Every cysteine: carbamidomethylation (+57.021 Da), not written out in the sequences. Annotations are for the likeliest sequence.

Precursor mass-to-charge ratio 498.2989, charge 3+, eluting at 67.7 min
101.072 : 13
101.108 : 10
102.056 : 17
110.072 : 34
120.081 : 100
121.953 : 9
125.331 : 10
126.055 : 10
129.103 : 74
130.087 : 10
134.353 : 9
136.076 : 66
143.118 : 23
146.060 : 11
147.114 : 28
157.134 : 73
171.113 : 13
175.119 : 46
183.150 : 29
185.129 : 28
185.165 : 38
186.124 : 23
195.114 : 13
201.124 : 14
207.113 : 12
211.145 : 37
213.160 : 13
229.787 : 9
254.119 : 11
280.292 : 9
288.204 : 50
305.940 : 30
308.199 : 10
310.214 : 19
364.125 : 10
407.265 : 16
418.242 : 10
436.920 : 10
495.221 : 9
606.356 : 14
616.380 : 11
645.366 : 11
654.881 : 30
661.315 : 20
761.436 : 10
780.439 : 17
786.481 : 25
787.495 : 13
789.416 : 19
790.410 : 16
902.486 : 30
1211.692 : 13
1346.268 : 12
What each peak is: y1 = 175.12 | y2 = 288.20 | y5 = 661.32 | y6 = 789.42 | y7 = 902.49 | y10 = 1211.69 | y10^2 = 606.36 | y11^2 = 654.88 | y11^3 = 436.92 | b2 = 185.13 | a2 = 157.13 | int(PPL) = 308.20 | int(PLV) = 310.21 | int(PPLV) = 407.27 | K immonium = 101.11 | E immonium = 102.06
Call: LAPPLVIKEDEIR 0.99
PTMs: none | Formula: C68H117N17O20 | Calculated mass: 1491.8661 Da | Precursor error: +5.9 ppm | Backbone bonds with an ion: 7 of 12 | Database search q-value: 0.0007 | Neutral mass: 1491.875 Da | Residues the ladder does not order: L1-A2, P4-V6, E9-E11

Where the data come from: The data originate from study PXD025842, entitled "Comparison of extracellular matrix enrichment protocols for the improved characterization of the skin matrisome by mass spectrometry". Organism: Mus musculus. Conditions of this sample: material: back skin; extract: enzymatic decellularization (phospholipase A2). Proteins were cut into peptides with trypsin. The measurements were made on Q Exactive HF.